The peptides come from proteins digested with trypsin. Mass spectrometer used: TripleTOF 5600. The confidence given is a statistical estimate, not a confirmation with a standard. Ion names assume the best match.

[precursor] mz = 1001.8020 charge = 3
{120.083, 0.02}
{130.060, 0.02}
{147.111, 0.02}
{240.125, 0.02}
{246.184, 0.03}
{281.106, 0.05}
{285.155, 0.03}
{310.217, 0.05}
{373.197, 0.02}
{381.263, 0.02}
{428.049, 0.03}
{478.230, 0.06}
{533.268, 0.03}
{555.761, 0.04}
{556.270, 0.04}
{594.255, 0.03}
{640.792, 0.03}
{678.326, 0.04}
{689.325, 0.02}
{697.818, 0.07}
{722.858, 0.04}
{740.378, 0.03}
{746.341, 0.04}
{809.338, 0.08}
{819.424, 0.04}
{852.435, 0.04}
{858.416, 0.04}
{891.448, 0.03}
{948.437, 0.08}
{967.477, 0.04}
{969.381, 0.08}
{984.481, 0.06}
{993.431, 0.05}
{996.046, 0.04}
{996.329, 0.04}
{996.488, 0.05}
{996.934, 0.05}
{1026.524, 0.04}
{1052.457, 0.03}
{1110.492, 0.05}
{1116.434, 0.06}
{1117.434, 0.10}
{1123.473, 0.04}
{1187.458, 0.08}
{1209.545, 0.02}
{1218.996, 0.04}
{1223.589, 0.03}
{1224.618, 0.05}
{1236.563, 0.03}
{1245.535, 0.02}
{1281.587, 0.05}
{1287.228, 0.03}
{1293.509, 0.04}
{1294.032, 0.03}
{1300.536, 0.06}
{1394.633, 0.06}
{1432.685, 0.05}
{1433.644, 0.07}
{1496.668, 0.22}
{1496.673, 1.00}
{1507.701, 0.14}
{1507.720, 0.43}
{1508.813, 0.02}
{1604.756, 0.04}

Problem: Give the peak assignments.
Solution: {"imm. F": 120.083, "y1+": 147.111, "int(LGN)": 285.155, "y4+": 478.230, "b12++": 640.792, "b13++": 697.818, "y7+": 809.338, "b16++": 852.435, "y8+": 969.381, "b10+": 1110.492, "y9+": 1116.434, "y10-CH4SO+": 1123.473, "y10+": 1187.458, "b11+": 1223.589, "y11+": 1300.536, "b13+": 1394.633, "y13+": 1496.673, "b14+": 1507.720, "b15+": 1604.756}

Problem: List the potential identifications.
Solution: TDHQPIM(+15.99)EAALGNIPVIAFC(+57.02)DTDSPM(+15.99)K
Conf.: 99%

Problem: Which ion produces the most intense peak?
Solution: The peak at m/z 1496.673 is y13+: the last 13 residues (PVIAFCDTDSPMK), charge 1+.

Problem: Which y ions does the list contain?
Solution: y1, y4, y7, y8, y9, y10, y11 and y13.

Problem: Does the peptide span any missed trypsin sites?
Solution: No missed cleavages.

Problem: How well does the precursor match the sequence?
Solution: Theory gives m/z 1001.8014; the error is then +0.6 ppm.